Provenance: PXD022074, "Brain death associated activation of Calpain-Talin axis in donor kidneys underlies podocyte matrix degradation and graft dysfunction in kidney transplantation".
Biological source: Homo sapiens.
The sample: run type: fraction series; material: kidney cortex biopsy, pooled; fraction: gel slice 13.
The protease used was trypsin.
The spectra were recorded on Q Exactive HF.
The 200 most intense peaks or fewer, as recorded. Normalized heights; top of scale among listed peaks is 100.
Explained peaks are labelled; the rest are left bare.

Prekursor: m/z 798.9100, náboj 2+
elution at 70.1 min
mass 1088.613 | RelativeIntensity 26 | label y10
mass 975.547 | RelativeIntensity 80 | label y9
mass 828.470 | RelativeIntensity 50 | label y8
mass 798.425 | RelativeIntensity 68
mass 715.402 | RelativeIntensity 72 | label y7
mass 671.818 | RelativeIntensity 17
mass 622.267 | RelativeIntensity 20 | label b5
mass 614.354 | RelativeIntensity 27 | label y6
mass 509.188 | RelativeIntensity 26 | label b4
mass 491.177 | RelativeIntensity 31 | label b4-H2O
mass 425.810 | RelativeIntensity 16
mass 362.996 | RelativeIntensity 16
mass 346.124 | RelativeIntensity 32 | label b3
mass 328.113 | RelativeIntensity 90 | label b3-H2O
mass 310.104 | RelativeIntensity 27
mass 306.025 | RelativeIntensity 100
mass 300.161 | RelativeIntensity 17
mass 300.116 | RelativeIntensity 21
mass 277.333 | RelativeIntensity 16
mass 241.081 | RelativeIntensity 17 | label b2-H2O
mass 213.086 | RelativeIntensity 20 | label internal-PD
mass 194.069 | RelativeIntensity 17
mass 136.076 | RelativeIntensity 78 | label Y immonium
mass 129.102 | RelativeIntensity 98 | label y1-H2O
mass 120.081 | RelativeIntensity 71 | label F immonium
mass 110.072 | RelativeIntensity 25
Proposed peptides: {"[Acetyl]-DTSYLFITGPDVVK": 0.40, "none of these": 0.60}